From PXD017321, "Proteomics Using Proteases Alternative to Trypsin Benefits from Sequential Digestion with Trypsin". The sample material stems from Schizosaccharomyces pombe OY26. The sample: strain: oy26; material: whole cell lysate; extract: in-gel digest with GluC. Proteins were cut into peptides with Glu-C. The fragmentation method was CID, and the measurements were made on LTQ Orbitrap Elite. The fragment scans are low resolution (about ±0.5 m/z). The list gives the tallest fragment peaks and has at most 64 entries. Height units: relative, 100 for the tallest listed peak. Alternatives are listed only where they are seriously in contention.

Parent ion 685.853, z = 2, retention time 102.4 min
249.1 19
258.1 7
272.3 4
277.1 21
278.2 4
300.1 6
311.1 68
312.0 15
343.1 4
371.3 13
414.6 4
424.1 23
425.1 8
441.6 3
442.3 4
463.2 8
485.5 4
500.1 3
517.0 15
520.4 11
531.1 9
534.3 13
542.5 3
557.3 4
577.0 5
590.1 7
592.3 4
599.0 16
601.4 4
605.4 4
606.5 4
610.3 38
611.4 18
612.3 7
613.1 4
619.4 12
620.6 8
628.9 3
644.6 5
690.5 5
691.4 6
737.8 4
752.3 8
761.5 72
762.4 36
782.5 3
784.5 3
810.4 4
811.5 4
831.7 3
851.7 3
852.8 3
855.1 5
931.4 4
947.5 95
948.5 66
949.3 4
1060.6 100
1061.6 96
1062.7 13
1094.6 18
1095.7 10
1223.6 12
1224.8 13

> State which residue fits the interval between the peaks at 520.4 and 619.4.
The match is valine (V): gap 99.0, residue mass 99.1.

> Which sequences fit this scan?
#1 YLDKVAAWIYE | 99%

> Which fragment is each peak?
a2 (249.1), b2 (277.1), y2 (311.1), y3 (424.1), y3 M+1 (425.1), b4 (520.4), b9++ (531.1), y4-H2O (592.3), b5-H2O (601.4), y4 (610.3), y4 M+1 (611.4), b5 (619.4), b6 (690.5), y6 (752.3), b7 (761.5), b7 M+1 (762.4), b8 (947.5), b8 M+1 (948.5), b9 (1060.6), y9 (1094.6), y9 M+1 (1095.7), b10 (1223.6)

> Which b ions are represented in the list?
b2, b4, b5, b6, b7, b8, b9 and b10.